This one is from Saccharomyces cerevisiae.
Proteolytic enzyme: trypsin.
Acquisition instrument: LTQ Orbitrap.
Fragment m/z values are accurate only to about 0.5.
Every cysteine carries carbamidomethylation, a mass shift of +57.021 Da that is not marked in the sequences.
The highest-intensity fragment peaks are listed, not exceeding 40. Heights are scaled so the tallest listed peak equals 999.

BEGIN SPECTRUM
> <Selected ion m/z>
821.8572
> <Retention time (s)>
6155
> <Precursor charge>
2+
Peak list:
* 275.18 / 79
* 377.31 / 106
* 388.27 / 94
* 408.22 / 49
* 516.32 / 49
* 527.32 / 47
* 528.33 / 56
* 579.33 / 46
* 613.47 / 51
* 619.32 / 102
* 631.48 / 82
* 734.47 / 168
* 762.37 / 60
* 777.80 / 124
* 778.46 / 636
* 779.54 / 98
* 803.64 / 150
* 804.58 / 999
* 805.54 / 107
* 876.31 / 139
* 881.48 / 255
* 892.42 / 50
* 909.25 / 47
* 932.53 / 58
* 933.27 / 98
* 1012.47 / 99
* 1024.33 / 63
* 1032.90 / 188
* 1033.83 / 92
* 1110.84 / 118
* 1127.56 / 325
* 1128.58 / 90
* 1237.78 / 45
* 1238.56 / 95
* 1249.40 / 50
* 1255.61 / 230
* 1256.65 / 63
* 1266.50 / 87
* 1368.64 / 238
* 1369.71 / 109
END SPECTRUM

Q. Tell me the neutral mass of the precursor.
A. Subtract 1.00728 from the m/z and multiply the result by 2: 1641.700 Da.

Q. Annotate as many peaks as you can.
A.
377.31: y3
619.32: y5
734.47: y6
881.48: y7
1012.47: y8
1127.56: y9
1255.61: y10
1368.64: y11
275.18: b2
388.27: b3
516.32: b4
631.48: b5
762.37: b6
909.25: b7
1024.33: b8
1266.50: b10
1237.78: y10-H2O
613.47: b5-H2O
892.42: b7-NH3
1249.40: b10-NH3
1238.56: y10-NH3 or a10
1128.58: y9 iso1
1256.65: y10 iso1
1369.71: y11 iso1

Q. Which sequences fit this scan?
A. NCLQDMFDEITEK
Match confidence: 99%
Could also be: none